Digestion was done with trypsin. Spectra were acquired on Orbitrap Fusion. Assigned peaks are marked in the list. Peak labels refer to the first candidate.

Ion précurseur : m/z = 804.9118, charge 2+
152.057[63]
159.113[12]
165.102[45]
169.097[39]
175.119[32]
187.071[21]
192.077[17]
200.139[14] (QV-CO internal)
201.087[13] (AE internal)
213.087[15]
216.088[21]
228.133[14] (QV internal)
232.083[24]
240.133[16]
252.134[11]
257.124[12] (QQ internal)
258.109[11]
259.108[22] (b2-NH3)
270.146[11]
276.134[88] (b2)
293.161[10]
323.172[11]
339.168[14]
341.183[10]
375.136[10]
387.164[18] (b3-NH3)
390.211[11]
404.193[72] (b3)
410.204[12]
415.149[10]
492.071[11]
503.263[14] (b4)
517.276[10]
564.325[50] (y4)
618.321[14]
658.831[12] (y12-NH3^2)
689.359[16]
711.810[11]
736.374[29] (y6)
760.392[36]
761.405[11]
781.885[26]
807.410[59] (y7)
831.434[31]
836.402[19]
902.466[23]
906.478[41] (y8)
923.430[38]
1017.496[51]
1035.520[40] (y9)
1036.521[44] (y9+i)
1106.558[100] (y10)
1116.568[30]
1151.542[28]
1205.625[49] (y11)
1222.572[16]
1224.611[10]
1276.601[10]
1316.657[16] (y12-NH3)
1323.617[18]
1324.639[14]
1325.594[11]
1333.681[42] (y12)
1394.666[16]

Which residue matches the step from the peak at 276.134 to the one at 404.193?
Peak-to-peak difference 128.059; matches glutamine (Q), residue mass 128.059.

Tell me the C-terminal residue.
Lysine, i.e. K.

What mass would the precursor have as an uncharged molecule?
From (m/z − 1.00728) × 2 we get 1607.809 Da.

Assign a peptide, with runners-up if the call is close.
FQQVAEVAGDNRFK - 0.99

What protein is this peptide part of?
Methyltransferase, putative (SPO3655, Q5LMA8, Ruegeria pomeroyi), residues 299 to 312.

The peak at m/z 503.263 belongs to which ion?
Peak at m/z 503.263, assigned b4: the first 4 residues (FQQV), charge 1+.

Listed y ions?
y4, y6, y7, y8, y9, y10, y11 and y12.

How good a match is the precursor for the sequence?
The error is +2.1 ppm, given a calculated m/z of 804.9101.